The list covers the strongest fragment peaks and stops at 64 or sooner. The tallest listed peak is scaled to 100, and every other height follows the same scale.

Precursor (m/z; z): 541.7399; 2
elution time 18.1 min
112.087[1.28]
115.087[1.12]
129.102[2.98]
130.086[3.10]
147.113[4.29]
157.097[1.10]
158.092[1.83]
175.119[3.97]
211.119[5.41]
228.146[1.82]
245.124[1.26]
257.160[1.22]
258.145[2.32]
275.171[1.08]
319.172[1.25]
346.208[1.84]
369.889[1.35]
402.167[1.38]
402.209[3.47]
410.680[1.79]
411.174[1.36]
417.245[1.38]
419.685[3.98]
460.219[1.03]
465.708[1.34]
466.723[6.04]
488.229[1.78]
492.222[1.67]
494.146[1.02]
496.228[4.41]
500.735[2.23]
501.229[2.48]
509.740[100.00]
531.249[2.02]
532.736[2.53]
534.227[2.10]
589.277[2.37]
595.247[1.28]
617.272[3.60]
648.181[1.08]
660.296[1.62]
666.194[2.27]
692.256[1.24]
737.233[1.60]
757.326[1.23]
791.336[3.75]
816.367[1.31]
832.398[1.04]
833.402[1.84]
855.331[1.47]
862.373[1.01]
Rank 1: ARMEEM[Oxidation]GSR
ID confidence: 90%
Next best: nothing close
Backbone bonds with an ion: 5 of 8 | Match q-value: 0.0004 | Protein match: Apolipoprotein E (APOE, P02649) | Location: 234-242 | Measured neutral mass: 1081.465 Da
Ion assignments:
112.087[1.28] (immonium R-NH3)
115.087[1.12] (?)
129.102[2.98] (?)
130.086[3.10] (?)
147.113[4.29] (?)
157.097[1.10] (?)
158.092[1.83] (y1-NH3)
175.119[3.97] (y1)
211.119[5.41] (b2-NH3)
228.146[1.82] (b2)
245.124[1.26] (y2-NH3)
257.160[1.22] (?)
258.145[2.32] (?)
275.171[1.08] (?)
319.172[1.25] (y3)
346.208[1.84] (?)
369.889[1.35] (?)
402.167[1.38] (?)
402.209[3.47] (y4-CH4SO)
410.680[1.79] (?)
411.174[1.36] (?)
417.245[1.38] (?)
419.685[3.98] (?)
460.219[1.03] (?)
465.708[1.34] (?)
466.723[6.04] (?)
488.229[1.78] (b4)
492.222[1.67] (?)
494.146[1.02] (?)
496.228[4.41] (?)
500.735[2.23] (?)
501.229[2.48] (?)
509.740[100.00] (p-CH4SO²⁺)
531.249[2.02] (y5-CH4SO)
532.736[2.53] (p-H2O²⁺)
534.227[2.10] (?)
589.277[2.37] (a5)
595.247[1.28] (y5)
617.272[3.60] (b5)
648.181[1.08] (?)
660.296[1.62] (y6-CH4SO)
666.194[2.27] (?)
692.256[1.24] (?)
737.233[1.60] (?)
757.326[1.23] (b7-CH4SO)
791.336[3.75] (y7-CH4SO)
816.367[1.31] (?)
832.398[1.04] (?)
833.402[1.84] (?)
855.331[1.47] (y7)
862.373[1.01] (?)

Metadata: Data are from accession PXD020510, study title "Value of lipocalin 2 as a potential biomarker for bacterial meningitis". Derived from Homo sapiens. The sample: material: cerebrospinal fluid. Proteins were proteolysed with trypsin. Measured on Q Exactive HF.